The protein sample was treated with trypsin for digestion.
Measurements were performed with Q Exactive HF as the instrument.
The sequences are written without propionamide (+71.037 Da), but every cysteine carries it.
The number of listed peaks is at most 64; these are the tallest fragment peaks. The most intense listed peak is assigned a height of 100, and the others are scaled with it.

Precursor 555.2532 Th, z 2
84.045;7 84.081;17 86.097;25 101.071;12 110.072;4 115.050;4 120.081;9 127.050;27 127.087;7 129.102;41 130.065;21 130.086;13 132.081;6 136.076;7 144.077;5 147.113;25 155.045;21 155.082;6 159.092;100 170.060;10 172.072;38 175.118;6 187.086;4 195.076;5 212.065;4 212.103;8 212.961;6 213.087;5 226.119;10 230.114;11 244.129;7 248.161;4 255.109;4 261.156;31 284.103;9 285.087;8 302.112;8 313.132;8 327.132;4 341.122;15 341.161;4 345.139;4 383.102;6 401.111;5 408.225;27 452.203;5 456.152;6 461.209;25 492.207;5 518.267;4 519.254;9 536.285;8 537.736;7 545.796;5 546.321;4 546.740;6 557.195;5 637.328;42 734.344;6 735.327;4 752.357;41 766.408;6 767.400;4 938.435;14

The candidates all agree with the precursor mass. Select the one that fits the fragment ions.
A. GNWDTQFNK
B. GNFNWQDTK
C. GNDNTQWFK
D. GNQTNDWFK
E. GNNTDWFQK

Final answer: A, GNWDTQFNK. Tally of matched b and y ions: 8 for A, 4 for B, 3 for C, 3 for D and 3 for E.

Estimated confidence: confident, 99%
Peak assignments: immonium Q-17 at 84.045 | immonium K-17 at 84.081 | immonium Q at 101.071 | immonium F at 120.081 | y1-18 at 129.102 | y1-17 at 130.086 | a2 at 144.077 | y1 at 147.113 | b2-17 at 155.045 | immonium W at 159.092 | b2 at 172.072 | internal-TQ-18 at 212.103 | internal-TQ at 230.114 | y2-17 at 244.129 | y2 at 261.156 | internal-WD at 302.112 | internal-DTQ-18 at 327.132 | b3-17 at 341.122 | internal-DTQ at 345.139 | y3 at 408.225 | b4-17 at 456.152 | y7-17^2 at 461.209 | internal-DTQF at 492.207 | y4-17 at 519.254 | y4 at 536.285 | parent-17^2 at 546.740 | b5-17 at 557.195 | y5 at 637.328 | y6-18 at 734.344 | y6-17 at 735.327 | y6 at 752.357 | y7 at 938.435